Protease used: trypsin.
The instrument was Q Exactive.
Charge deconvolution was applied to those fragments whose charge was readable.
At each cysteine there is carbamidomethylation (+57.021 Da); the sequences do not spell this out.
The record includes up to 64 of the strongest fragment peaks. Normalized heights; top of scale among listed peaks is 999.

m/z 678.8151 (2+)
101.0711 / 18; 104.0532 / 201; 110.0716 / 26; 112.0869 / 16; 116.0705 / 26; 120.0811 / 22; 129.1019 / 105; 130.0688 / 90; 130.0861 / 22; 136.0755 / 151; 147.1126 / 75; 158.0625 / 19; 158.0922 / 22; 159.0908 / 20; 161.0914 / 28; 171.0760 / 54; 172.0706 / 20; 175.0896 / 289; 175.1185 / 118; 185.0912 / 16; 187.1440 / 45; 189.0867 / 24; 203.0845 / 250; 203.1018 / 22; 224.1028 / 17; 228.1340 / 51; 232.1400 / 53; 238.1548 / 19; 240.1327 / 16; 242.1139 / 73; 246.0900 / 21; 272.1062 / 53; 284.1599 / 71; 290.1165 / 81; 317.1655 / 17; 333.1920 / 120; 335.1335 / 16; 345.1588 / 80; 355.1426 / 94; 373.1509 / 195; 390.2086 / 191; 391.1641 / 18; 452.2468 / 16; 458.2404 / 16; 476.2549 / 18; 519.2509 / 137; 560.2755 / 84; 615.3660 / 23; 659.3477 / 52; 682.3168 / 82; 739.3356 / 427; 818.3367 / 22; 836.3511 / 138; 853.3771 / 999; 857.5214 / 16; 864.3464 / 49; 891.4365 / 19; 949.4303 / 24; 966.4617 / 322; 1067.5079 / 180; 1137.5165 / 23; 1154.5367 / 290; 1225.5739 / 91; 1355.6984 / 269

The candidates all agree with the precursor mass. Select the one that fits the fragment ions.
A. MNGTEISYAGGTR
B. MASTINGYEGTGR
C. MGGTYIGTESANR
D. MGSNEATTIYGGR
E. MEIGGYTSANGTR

MASTINGYEGTGR, listed as B.

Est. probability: 99%
Peak annotations:
853.38 y8
739.34 y7
966.46 y9
1154.54 y11
175.09 a2
203.08 b2
104.05 Imm-M
373.15 b4-H2O
390.21 y4
1067.51 y10
136.08 Imm-Y
836.35 y8-NH3
519.25 y5
175.12 y1
1225.57 y12
682.32 y6
290.12 b3
171.08 ST-H2O internal
272.11 b3-H2O
232.14 y2
228.13 IN internal
161.09 ST-CO internal
189.09 ST internal
949.43 y9-NH3
1137.52 y11-NH3
158.09 y1-NH3
172.07 NG internal
391.16 b4
335.13 NGY internal
112.09 Imm-R-NH3